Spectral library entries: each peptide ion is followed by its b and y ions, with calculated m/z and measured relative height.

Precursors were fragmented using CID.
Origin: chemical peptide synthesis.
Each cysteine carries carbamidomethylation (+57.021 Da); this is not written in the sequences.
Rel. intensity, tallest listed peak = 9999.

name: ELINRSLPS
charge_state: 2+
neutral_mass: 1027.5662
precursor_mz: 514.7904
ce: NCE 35
moz: [203.103, 243.134, 316.187, 356.218, 393.727, 413.743, 450.269, 462.269, 559.320, 626.362, 673.363, 713.394, 786.447, 826.478]
I: [8900, 400, 300, 200, 300, 300, 200, 900, 200, 200, 900, 400, 900, 9999]
annotation: ["y2", "b2", "y3", "b3", "y7^2+", "b7^2+", "y8^2+", "b8^2+", "y5", "b5", "y6", "b6", "y7", "b7"]

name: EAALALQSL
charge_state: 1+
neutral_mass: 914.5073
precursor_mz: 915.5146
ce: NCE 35
moz: [272.124, 347.193, 385.208, 456.245, 460.277, 531.314, 569.329, 644.398, 697.388, 715.435, 784.420]
I: [300, 600, 700, 4499, 1400, 1400, 8598, 1700, 9999, 1600, 9398]
annotation: ["b3", "y3", "b4", "b5", "y4", "y5", "b6", "y6", "b7", "y7", "b8"]

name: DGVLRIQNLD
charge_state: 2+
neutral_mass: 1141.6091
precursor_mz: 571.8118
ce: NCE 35
moz: [247.129, 272.124, 361.172, 385.208, 391.730, 448.751, 485.788, 489.230, 505.293, 514.298, 541.309, 602.314, 654.393, 758.416, 782.452, 871.500, 896.495]
I: [500, 700, 900, 300, 100, 1500, 200, 800, 9999, 200, 1200, 600, 1100, 800, 3401, 1500, 1999]
annotation: ["y2", "b3", "y3", "b4", "b7^2+", "b8^2+", "y8^2+", "y4", "b9^2+", "y9^2+", "b5", "y5", "b6", "y6", "b7", "y7", "b8"]

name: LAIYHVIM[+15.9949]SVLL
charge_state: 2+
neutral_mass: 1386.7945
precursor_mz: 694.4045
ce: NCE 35
moz: [245.186, 431.286, 479.265, 522.781, 572.315, 578.322, 628.857, 810.487, 957.523, 1044.555, 1143.623, 1256.707]
I: [2500, 192, 384, 3654, 9999, 384, 9423, 769, 961, 961, 9809, 192]
annotation: ["y2", "y4", "b8^2+", "b9^2+", "b10^2+", "y5", "b11^2+", "b7", "b8", "b9", "b10", "b11"]

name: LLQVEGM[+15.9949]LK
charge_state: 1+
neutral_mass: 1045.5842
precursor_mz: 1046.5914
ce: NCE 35
moz: [355.234, 407.232, 454.302, 464.254, 583.345, 593.296, 640.366, 692.365, 787.402, 820.423, 900.486, 933.507]
I: [300, 1999, 1400, 9999, 2400, 7001, 300, 3798, 3899, 2700, 7597, 1100]
annotation: ["b3", "y3", "b4", "y4", "b5", "y5", "b6", "y6", "b7", "y7", "b8", "y8"]

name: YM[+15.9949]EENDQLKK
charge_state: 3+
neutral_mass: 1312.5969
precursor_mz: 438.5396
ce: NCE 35
moz: [147.113, 258.679, 275.208, 311.106, 316.192, 373.214, 388.292, 502.256, 516.350, 569.191, 575.774, 584.253, 631.377, 683.234, 745.420, 798.261, 926.320, 1039.404]
I: [810, 676, 270, 1756, 540, 1756, 1081, 9999, 946, 810, 9999, 135, 405, 405, 270, 676, 270, 270]
annotation: ["y1", "y4^2+", "y2", "b2", "y5^2+", "y6^2+", "y3", "y8^2+", "y4", "b4", "y9^2+", "b9^2+", "y5", "b5", "y6", "b6", "b7", "b8"]

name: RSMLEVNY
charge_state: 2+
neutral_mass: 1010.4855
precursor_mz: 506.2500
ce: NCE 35
moz: [182.081, 244.140, 296.124, 309.157, 358.692, 375.181, 395.193, 415.713, 488.265, 524.235, 617.308, 637.319, 716.376, 768.360, 830.419]
I: [4099, 200, 5497, 100, 1800, 400, 3000, 3000, 4199, 900, 6899, 300, 9198, 200, 9999]
annotation: ["y1", "b2", "y2", "b5^2+", "b6^2+", "b3", "y3", "b7^2+", "b4", "y4", "b5", "y5", "b6", "y6", "b7"]

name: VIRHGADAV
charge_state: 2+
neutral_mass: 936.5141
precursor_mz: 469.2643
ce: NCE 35
moz: [189.123, 213.160, 304.150, 317.693, 363.188, 369.261, 375.187, 410.725, 419.730, 506.320, 563.341, 569.268, 634.378, 725.369, 749.405, 820.442, 838.453]
I: [200, 200, 200, 200, 200, 600, 6201, 9999, 1600, 500, 200, 500, 600, 1000, 700, 300, 100]
annotation: ["y2", "b2", "y3", "b6^2+", "y7^2+", "b3", "y4", "b8^2+", "y8^2+", "b4", "b5", "y6", "b6", "y7", "b7", "b8", "y8"]